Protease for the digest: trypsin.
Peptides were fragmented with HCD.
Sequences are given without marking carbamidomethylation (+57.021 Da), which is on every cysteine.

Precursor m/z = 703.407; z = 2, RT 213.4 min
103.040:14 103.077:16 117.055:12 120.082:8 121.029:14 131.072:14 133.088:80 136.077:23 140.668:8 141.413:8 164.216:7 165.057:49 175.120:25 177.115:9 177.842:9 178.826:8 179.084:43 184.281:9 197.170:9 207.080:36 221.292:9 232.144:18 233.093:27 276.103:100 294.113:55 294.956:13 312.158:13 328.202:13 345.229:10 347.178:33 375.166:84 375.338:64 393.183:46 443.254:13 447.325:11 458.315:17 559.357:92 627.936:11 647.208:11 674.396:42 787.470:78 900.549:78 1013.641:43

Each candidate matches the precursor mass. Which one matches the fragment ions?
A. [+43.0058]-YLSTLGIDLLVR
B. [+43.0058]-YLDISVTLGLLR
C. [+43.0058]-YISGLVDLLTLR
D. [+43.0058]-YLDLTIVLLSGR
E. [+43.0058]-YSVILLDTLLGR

Answer: E
The number of matched b and y ions is 2 for A, 3 for B, 2 for C, 3 for D and 12 for E.

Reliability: 0.99
Fragment assignments:
276.103  b_2-H2O
559.357  y_5
375.166  b_3-H2O
900.549  y_8
787.470  y_7
294.113  b_2
393.183  b_3
179.084  a_1
1013.641  y_9
674.396  y_6
207.080  b_1
175.120  y_1
136.077  Y immonium
232.144  y_2
458.315  y_4
443.254  LLDT internal
328.202  y_3-NH3
345.229  y_3